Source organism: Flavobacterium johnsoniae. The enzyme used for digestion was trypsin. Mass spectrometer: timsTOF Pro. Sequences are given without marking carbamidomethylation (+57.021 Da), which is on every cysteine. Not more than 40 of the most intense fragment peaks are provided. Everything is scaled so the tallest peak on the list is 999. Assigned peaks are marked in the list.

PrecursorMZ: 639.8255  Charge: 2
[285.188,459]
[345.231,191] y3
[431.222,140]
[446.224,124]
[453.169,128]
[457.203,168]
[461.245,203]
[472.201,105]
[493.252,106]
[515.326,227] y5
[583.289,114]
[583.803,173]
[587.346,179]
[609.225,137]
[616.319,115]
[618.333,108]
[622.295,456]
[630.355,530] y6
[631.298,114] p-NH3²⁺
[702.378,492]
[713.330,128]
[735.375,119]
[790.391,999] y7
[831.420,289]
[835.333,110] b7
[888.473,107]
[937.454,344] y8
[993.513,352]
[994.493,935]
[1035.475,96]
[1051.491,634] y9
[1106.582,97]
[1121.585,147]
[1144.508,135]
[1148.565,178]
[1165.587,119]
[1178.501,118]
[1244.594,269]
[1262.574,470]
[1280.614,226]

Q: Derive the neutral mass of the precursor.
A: 1277.636 Da, i.e. (m/z − 1.00728) × 2.

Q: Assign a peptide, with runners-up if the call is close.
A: LNNFCDAVVAR
Probability: 90%

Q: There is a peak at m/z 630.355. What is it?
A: m/z 630.355: y6, the last 6 residues (DAVVAR), charge 1+.

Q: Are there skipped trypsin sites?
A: The peptide contains none.